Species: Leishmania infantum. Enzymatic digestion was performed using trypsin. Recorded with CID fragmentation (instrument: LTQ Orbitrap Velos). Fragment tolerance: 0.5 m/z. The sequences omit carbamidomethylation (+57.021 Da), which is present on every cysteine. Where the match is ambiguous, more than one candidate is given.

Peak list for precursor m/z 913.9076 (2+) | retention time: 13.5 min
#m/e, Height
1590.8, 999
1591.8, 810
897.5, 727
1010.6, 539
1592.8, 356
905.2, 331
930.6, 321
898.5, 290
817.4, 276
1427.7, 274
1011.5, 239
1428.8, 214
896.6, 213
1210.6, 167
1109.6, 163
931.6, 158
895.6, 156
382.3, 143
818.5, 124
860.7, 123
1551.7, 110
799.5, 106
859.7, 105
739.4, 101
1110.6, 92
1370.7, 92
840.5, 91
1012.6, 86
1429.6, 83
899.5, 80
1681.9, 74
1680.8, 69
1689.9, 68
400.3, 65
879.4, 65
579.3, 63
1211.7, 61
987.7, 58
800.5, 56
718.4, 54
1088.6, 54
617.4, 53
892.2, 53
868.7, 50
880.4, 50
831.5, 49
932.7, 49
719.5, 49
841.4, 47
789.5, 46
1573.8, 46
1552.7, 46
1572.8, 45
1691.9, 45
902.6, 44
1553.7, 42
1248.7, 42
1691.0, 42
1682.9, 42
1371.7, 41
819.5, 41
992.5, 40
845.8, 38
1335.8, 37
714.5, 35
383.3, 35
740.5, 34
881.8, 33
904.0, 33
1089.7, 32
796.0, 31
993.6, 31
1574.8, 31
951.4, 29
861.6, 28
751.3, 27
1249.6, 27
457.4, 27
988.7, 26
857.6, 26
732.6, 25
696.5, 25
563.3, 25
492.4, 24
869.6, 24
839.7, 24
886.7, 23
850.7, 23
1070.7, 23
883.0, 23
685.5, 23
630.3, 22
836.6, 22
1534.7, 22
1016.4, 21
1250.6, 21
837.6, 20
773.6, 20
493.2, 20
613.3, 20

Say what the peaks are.
y4 (492.4) | y5 (579.3) | y6 (739.4) | y7 (840.5) | y8 (897.5) | y9 (1010.6) | y10 (1109.6) | y11 (1210.6) | y12 (1370.7) | y13 (1427.7) | y14 (1590.8) | y15 (1689.9) | b3 (400.3) | b4 (457.4) | b5 (617.4) | b6 (718.4) | b7 (817.4) | b8 (930.6) | b9 (987.7) | b10 (1088.6) | b11 (1248.7) | b12 (1335.8) | b14 (1551.7) | b15 (1680.8) | y8-H2O (879.4) | y9-H2O (992.5) | y14-H2O (1572.8) | b3-H2O (382.3) | b7-H2O (799.5) | b10-H2O (1070.7) | a7 (789.5) | precursor-H2O++ (905.2) | b3-H2O 13C (383.3) | y6 13C (740.5) | b7-H2O 13C (800.5) | b7 13C (818.5) | y7 13C (841.4) | y8 13C (898.5) | b8 13C (931.6) | b9 13C (988.7) | y9-H2O 13C (993.6) | y9 13C (1011.5) | b10 13C (1089.7) | y10 13C (1110.6) | y11 13C (1211.7) | b11 13C (1249.6) | y12 13C (1371.7) | y13 13C (1428.8) | b14 13C (1552.7) | y14 13C (1591.8) | b15 13C (1681.9) | y15 13C (1691.0)

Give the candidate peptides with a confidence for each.
HVYGCTVIGTCSSEEK (0.99)

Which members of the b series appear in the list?
b3, b4, b5, b6, b7, b8, b9, b10, b11, b12, b14 and b15.

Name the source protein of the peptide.
Oxidoreductase_-_putative (LINF_360050900, A0A6L0Y2L2), residues 168 to 183 (shared; other genes: 1).